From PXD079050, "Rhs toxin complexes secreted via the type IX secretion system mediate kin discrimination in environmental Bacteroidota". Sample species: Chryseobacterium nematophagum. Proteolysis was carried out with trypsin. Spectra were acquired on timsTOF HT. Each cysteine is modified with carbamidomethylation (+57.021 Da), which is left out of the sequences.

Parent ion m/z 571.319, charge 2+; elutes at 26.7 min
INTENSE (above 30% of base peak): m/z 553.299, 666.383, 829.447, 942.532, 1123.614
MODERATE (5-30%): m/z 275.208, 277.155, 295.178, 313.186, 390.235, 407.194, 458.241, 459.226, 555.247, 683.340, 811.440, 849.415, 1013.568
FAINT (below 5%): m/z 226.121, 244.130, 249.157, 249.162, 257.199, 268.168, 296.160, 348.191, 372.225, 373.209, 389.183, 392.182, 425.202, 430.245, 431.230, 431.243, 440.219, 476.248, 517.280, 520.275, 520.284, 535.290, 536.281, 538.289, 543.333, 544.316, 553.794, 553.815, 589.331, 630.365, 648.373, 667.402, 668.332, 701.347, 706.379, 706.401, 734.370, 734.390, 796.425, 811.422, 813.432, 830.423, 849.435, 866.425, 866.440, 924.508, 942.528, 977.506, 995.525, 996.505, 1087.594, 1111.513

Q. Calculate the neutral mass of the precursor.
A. The m/z less the proton mass (1.00728), all multiplied by 2, is 1140.623 Da.

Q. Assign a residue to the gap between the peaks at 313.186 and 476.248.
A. They sit 163.062 apart, and that matches tyrosine (Y) (residue mass 163.063).

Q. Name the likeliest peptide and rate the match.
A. QAIYLYDKK
Confidence: very strong

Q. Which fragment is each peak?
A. DK internal 244.130; y2-H2O 257.199; y2 275.208; y4++ 277.155; b3-H2O 295.178; b3-NH3 296.160; b3 313.186; AIY internal 348.191; y3-H2O 372.225; y3-NH3 373.209; y3 390.235; LYD internal 392.182; YDK internal 407.194; YLY internal 440.219; b4-H2O 458.241; b4-NH3 459.226; b4 476.248; LYDK internal 520.275; y4-H2O 535.290; y4 553.299; YLYD internal 555.247; b5 589.331; y5-H2O 648.373; y5 666.383; b6-H2O 734.390; y6-H2O 811.440; y6 829.447; b7-H2O 849.415; y7-H2O 924.508; y7 942.528; b8-H2O 977.506; b8 995.525; y8 1013.568

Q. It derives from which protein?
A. T9SS C-terminal target domain-containing protein (D1631_04930, A0A3M7TCW8), residues 683 to 691 (other genes whose proteins hold it: 1).